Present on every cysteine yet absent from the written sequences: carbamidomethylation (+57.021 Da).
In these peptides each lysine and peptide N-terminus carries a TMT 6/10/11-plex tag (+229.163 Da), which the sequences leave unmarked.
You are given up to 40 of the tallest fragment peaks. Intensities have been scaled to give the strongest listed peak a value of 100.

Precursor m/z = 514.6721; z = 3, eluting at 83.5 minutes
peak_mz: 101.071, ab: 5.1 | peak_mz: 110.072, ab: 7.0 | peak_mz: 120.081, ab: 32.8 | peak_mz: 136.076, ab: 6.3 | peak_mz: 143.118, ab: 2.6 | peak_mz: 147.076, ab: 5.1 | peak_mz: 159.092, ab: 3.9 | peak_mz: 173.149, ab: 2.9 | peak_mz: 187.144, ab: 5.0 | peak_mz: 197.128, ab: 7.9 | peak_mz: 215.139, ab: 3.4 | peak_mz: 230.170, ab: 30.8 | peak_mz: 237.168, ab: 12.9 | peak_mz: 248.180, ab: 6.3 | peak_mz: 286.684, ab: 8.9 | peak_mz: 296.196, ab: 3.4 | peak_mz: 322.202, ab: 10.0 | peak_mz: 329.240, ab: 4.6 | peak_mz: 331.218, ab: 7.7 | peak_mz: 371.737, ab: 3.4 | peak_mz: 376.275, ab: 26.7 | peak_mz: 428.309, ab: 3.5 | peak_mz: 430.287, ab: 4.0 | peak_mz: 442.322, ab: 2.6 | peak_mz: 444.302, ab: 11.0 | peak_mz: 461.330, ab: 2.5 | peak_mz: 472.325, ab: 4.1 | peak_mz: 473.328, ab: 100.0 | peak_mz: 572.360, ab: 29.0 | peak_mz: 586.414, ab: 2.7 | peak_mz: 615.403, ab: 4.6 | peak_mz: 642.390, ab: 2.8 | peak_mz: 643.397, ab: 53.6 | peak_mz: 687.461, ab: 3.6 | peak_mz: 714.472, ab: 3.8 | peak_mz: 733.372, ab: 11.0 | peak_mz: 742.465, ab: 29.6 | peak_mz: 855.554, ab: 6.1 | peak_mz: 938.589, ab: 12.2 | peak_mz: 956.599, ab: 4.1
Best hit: TIQAVLTIPK, 99%
PTMs: only the fixed ones | Chemical formula: C66[13C]8H130N14[15N]2O18 | Calculated mass: 1540.9958 Da | Matched intensity: 74% | Cleavages seen: 9 of 9 | Protein: Serpin family F member 1 (SERPINF1, A0A8C0PWC9) | Position in protein: 307-316 | Protein's organism: Canis lupus | Neutral mass: 1540.994 Da | Residues whose order the peaks leave open: none
Ions assigned:
101.071	immonium Q
187.144	internal-LT-CO
197.128	internal-LT-H2O
215.139	internal-LT
230.170	whole tag
237.168	y(2)^2
331.218	b(1)
376.275	y(1)
444.302	b(2)
473.328	y(2)
572.360	b(3)
586.414	y(3)
615.403	a(4)
643.397	b(4)
687.461	y(4)
714.472	a(5)
742.465	b(5)
855.554	b(6)
938.589	b(7)-H2O
956.599	b(7)

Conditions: This sample is of Canis lupus familiaris origin. Digestion: trypsin. Acquired on Q Exactive Plus.